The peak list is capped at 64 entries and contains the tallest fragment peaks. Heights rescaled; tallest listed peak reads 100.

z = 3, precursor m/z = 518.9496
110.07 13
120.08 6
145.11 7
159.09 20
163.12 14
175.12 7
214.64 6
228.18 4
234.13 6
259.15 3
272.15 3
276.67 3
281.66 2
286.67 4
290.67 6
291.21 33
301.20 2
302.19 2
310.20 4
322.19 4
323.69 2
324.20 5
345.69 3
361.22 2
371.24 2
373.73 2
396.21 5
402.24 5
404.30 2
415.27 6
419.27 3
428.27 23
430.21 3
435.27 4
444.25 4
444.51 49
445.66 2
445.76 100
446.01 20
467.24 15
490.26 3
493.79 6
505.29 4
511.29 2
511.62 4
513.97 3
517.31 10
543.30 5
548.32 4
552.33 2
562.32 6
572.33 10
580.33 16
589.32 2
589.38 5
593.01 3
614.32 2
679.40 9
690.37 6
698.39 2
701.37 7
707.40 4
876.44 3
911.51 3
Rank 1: [iTRAQ4plex]-NHALVWFDHK[iTRAQ4plex] - near certain, 99%
Modifications: an iTRAQ 4-plex tag on the N-terminus and an iTRAQ 4-plex tag on K10
Error: -4.9 ppm
Backbone bonds with an ion: 9 of 9
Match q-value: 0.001
Protein match: Sarcolemmal membrane-associated protein (SLMAP, Q14BN4)
Position in protein: 54-63
What each peak is:
mz,ion
291.21,y1 +K[iTRAQ4plex]
428.27,y2 +H
214.64,y2²⁺
543.30,y3 +D
272.15,y3²⁺
690.37,y4 +F
345.69,y4²⁺
876.44,y5 +W
259.15,b1 +[iTRAQ4plex]-N
396.21,b2 +H
467.24,b3 +A
234.13,b3²⁺
580.33,b4 +L
290.67,b4²⁺
679.40,b5 +V
430.21,y5-NH3²⁺
562.32,b4-H2O
552.33,a4
322.19,int HAL
110.07,immonium H
120.08,immonium F
159.09,immonium W
145.11,intact tag

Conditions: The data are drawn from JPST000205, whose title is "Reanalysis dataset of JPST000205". The origin of the sample is Homo sapiens. Recorded for this sample: strain: HCT116; material: cells; health: colorectal cancer; itraq mix: metastatic clone (116, 117) vs non-metastatic parent clone (114, 115). Digested with trypsin. For these measurements the instrument was LTQ Orbitrap Velos.